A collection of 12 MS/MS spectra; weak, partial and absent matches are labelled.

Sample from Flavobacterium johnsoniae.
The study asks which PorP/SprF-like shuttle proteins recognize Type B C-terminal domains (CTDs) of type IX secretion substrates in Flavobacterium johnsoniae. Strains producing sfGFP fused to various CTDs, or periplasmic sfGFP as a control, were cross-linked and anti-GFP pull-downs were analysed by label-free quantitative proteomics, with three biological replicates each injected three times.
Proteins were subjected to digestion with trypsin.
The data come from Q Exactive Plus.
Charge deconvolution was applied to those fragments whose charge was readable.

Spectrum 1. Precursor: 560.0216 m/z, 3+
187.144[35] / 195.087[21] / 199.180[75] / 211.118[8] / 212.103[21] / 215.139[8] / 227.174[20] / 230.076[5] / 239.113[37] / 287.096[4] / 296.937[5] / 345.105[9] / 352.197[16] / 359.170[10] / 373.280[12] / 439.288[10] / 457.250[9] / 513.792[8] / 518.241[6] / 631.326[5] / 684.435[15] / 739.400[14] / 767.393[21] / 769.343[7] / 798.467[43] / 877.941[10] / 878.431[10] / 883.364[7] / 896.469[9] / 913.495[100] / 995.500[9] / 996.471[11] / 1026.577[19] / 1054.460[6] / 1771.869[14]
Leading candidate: no confident match

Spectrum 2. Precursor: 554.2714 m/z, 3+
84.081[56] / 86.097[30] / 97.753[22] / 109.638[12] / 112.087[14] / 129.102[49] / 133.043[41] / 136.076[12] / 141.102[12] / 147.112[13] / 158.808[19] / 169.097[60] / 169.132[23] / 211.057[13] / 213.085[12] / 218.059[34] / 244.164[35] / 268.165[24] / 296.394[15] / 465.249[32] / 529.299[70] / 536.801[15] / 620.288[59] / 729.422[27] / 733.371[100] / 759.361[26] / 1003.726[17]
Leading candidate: unknown

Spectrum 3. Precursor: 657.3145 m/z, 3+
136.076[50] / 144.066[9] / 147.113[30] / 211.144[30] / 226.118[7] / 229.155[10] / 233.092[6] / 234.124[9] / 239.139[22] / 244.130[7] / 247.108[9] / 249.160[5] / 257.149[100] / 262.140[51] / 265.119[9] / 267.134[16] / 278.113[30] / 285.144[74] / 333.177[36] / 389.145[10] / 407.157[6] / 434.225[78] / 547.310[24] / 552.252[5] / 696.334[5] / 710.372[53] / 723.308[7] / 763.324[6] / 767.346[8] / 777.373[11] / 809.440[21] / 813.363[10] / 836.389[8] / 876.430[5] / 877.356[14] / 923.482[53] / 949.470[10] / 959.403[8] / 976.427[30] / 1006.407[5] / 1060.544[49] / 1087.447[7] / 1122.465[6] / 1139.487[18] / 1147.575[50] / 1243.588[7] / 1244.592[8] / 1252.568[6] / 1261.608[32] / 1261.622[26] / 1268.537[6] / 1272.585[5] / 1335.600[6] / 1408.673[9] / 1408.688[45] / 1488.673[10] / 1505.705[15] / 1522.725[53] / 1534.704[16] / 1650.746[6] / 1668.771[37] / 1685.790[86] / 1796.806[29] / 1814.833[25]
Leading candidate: unidentified

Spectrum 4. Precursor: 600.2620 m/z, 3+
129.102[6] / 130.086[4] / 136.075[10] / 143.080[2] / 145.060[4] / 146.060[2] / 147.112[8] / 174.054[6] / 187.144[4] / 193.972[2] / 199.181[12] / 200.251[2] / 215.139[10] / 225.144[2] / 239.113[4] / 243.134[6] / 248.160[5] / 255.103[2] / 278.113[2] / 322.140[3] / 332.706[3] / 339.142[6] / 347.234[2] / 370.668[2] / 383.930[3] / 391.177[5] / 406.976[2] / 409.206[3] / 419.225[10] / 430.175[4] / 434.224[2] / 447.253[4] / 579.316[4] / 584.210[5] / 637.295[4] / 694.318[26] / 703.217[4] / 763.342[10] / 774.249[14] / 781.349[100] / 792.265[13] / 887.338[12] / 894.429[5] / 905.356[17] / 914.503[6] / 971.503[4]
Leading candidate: unknown

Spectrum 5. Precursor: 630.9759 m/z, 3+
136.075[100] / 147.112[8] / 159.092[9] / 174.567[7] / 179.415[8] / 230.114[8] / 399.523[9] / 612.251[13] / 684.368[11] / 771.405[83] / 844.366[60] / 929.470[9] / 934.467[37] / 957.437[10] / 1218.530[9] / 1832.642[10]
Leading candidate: TTPAVLDSDGSYFLYNK (confidence 50%)
Fragment matches: 136.075 immonium Y, 147.112 y1, 684.368 y5, 934.467 y7, 957.437 b10

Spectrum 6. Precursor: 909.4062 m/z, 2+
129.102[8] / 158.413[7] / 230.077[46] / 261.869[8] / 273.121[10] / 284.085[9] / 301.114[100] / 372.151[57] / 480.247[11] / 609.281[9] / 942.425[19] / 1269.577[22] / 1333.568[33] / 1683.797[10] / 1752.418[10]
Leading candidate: NDAAINNYTTMESM(+15.99)VK (confidence 85%)
Monoisotopic mass: 1816.7972 Da; Error: +0.4 ppm; Share of listed intensity explained: 88%
Fragment matches: 129.102 y1-H2O, 230.077 b2, 273.121 a3, 284.085 b3-NH3, 301.114 b3, 372.151 b4, 480.247 y4, 942.425 y8, 1269.577 y11-CH4SO, 1333.568 y11

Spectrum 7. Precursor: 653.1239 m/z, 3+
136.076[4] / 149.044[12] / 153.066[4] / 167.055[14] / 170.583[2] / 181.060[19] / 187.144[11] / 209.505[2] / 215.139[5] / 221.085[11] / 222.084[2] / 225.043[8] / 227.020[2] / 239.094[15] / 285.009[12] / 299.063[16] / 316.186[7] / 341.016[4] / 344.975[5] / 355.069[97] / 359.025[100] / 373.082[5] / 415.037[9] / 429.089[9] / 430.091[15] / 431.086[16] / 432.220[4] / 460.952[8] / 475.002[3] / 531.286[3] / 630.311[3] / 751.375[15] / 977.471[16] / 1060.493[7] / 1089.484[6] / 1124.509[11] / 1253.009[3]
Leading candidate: no confident match

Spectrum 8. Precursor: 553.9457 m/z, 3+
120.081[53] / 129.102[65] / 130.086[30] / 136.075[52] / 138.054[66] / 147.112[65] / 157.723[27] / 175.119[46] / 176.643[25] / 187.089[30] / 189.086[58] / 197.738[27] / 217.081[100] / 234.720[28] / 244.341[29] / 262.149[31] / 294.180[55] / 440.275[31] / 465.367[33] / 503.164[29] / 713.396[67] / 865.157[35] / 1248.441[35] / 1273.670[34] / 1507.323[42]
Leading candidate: no peptide assigned

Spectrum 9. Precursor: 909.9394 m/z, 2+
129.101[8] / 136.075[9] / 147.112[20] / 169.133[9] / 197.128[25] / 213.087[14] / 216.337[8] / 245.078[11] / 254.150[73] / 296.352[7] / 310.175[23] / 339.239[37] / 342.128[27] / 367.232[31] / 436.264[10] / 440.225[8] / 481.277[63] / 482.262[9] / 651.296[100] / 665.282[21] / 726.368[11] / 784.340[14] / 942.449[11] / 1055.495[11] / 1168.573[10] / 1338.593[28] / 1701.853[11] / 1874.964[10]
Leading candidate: not identified

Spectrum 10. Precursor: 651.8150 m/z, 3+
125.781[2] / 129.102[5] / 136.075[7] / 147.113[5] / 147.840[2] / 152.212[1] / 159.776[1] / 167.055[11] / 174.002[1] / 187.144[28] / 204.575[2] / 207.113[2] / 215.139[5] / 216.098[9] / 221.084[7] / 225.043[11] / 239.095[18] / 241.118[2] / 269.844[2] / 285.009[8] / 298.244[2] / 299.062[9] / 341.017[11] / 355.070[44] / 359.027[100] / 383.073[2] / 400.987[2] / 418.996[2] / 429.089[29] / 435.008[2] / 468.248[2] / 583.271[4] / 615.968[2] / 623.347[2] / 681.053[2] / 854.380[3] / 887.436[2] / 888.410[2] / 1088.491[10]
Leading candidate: unidentified

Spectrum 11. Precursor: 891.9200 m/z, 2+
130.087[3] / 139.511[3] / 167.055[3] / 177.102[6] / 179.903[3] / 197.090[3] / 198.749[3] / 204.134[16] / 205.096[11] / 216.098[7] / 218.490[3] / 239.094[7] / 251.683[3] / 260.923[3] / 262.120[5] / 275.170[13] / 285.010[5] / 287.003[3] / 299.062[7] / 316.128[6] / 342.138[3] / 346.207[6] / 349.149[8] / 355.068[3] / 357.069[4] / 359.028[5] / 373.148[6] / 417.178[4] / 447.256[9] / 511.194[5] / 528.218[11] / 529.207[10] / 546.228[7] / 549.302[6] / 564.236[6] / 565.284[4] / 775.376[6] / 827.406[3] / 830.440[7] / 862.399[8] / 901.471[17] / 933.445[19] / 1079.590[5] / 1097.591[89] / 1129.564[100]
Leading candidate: TNDPFDKNVQYDAAGK (confidence 50%)
Fragment matches: 130.087 y1-NH3, 204.134 y2, 216.098 b2, 275.170 y3, 346.207 y4, 775.376 y14-H2O²⁺

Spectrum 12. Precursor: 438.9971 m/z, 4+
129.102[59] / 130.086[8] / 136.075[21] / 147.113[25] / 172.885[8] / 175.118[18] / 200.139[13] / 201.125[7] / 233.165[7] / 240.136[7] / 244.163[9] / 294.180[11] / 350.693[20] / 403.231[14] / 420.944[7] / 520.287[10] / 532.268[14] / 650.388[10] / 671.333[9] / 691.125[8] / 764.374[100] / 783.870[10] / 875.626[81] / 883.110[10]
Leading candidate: none found